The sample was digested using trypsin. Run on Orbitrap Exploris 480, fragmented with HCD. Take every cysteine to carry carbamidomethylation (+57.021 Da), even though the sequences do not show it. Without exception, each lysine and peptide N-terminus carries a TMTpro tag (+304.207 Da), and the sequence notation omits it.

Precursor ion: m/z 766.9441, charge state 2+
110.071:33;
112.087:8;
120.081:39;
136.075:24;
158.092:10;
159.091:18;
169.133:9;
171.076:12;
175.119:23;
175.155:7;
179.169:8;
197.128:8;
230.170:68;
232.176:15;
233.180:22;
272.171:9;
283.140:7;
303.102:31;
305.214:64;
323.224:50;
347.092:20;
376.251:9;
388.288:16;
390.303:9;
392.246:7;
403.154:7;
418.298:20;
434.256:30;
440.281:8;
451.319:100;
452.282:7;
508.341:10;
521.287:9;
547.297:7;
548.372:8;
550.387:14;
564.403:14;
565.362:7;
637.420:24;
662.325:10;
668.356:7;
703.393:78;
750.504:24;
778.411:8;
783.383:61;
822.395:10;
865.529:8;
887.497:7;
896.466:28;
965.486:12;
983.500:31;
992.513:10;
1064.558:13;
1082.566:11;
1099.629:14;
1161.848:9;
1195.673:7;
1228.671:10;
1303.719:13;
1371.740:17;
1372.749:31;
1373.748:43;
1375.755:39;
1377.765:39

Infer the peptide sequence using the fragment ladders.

Neutral mass 1531.874 Da (precursor m/z 766.9441, 2+).

Stepping through the y ions from the C-terminus, beginning from water plus a proton (19.018):
y1 451.319: +432.301 = K(+304.21)
y2 550.387: +99.068 = V
y3 637.420: +87.033 = S
y4 750.504: +113.084 = L/I
y5 865.529: +115.025 = D
y7 1099.629: +234.100 = possibly A + Y, or F + S, or H + P (order not shown)
MH+ exceeds the last y ion by 433.25, corresponding to tentatively E, after taking off the terminal +304.21

b series | from N-terminus | start H+ (1.007):
b1 434.256: +433.249 = tentatively E, after taking off the terminal +304.21
b2 521.287: +87.031 = S
b3 668.356: +147.069 = F
b4 783.383: +115.027 = D
b5 896.466: +113.083 = L/I
b6 983.500: +87.034 = S
b7 1082.566: +99.066 = V
Whole peptide (MH+, less water) minus the last b ion: 432.30 = K(+304.21)

These steps get as far as [433.249 Da]SFDLSVK, leaving the gaps open. Mass does not tell L from I, so L stands for either.

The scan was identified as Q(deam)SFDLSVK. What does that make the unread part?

(tmtpro)-Q(deam) accounts for the 433.249 gap (calc. 433.250).
Its calculated mass is 1531.874 Da, and the precursor gives 1531.874.

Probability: 0.99
Fragment annotation: 451.319 (y1), 305.214 (tag ion), 783.383 (b4), 120.081 (Imm-F), 983.500 (b6), 434.256 (b1), 896.466 (b5), 637.420 (y3), 750.504 (y4), 1099.629 (y7), 550.387 (y2), 1064.558 (b7-H2O), 965.486 (b6-H2O), 1082.566 (b7), 521.287 (b2), 865.529 (y5), 668.356 (b3)